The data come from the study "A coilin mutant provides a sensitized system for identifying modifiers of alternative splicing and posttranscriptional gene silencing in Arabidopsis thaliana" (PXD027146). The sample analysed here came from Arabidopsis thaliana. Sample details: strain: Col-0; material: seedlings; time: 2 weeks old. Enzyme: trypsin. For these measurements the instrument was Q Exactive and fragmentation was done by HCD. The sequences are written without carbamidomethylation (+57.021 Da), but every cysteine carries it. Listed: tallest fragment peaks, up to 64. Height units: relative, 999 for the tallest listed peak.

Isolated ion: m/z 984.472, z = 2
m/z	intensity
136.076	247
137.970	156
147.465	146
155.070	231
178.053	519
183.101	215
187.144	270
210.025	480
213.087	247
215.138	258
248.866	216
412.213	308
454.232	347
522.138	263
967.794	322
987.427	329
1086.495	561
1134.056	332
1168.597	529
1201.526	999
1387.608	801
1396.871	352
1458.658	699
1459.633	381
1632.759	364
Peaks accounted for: y7 at 987.427, y8 at 1086.495, y9 at 1201.526, y10 at 1387.608, y11 at 1458.658, a2 at 215.138, imm. Y at 136.076
Top hit: LEGPIAWDVMYNFEQR - 0.90
PTMs: none
Chemical formula: C90H130N22O26S
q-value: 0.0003